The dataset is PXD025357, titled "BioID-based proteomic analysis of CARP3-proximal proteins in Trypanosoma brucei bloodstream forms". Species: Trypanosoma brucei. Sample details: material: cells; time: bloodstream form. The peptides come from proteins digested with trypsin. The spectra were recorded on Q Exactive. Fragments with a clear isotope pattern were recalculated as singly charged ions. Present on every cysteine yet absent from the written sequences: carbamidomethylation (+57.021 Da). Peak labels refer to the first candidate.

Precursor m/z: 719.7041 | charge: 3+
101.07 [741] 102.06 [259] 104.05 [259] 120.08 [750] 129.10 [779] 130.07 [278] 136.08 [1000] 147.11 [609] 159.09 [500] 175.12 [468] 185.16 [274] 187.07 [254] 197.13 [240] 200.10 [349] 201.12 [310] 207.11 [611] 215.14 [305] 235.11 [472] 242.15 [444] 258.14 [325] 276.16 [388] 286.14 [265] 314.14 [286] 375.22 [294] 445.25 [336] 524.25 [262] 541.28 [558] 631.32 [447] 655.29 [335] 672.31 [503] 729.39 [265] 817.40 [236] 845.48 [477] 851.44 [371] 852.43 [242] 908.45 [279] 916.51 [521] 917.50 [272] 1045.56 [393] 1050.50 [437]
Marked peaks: y1-H2O = 129.10, immonium Q = 101.07, y1 = 147.11, b5 = 541.28, y8 = 916.51, b6 = 672.31, y7 = 845.48, y9 = 1045.56, y2 = 276.16, b6-NH3 = 655.29, y2-H2O = 258.14, y3 = 375.22, b3 = 314.14, b5-NH3 = 524.25, immonium M = 104.05, immonium E = 102.06
Proposed peptides:
1. NAQQVMLQAQEATQQLVEK, 99%
Modifications: none | Chemical formula: C90H153N27O32S | Calculated monoisotopic mass: 2156.0896 Da | Bonds covered: 9 of 18 | Organism: Trypanosoma brucei | Measured neutral mass: 2156.090 Da | Order not fixed by the main ion series: N1-Q3, Q4-V5, L7-Q10, T13-L16